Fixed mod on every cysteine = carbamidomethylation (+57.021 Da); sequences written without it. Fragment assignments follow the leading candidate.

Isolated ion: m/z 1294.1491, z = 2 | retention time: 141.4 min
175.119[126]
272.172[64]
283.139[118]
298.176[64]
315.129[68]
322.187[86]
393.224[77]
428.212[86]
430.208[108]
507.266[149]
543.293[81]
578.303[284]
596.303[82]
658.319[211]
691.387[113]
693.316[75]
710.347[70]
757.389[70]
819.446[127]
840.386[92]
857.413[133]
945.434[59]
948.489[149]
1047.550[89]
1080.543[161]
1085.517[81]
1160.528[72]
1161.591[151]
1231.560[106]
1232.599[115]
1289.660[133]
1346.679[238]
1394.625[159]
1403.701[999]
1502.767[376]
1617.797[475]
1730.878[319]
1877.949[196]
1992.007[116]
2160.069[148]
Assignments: 175.119 = y1 +R; 322.187 = y2 +F; 393.224 = y3 +A; 507.266 = y4 +N; 578.303 = y5 +A; 691.387 = y6 +I; 819.446 = y7 +Q; 948.489 = y8 +E; 1047.550 = y9 +V; 1161.591 = y10 +N; 1289.660 = y12 +GA; 1346.679 = y13 +G; 1403.701 = y14 +G; 1502.767 = y15 +V; 1617.797 = y16 +D; 1730.878 = y17 +L; 1877.949 = y18 +F; 1992.007 = y19 +N; 2160.069 = y21 +PA; 1080.543 = y21^2; 428.212 = b5; 596.303 = b7 +PA; 710.347 = b8 +N; 857.413 = b9 +F; 1085.517 = b11 +LD; 693.316 = b8-NH3; 840.386 = b9-NH3; 283.139 = int(PAN); 315.129 = int(AGGE); 430.208 = int(PANF); 543.293 = int(PANFL); 658.319 = int(PANFLD)
Match: LAGGEPANFLDVGGGANVEQIANAFR [0.99]
Mods: none
Chemical formula: C113H175N33O37
Precursor error: +0.4 ppm
Backbone bonds with an ion: 19 of 25
From protein: Succinate--CoA ligase [ADP-forming] subunit beta (sucC, O67546)
Position in protein: 274-299
Protein's organism: Aquifex aeolicus
Precursor neutral mass: 2586.284 Da
Order not shown by the fragments: L1-E5, P6-A7, G15-A16
Probably mixed in: ITTICFDNEVYANTGGQDSGATPR (2+, m/z 1294.09): 272.172 = y2; 945.434 = y10; 1160.528 = y12; 1231.560 = y13; 1394.625 = y14

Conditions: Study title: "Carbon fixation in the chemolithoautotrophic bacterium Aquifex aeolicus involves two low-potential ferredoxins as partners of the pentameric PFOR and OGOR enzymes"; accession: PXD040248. Organism: Aquifex aeolicus. Recorded for this sample: strain: VF5; material: cells; medium: SME mineral medium with thiosulfate under H2/CO2; time: late exponential phase; extract: total protein extract (5% SDS), S-Trap digestion. Digestion protease: trypsin. Measured on Q Exactive (HCD).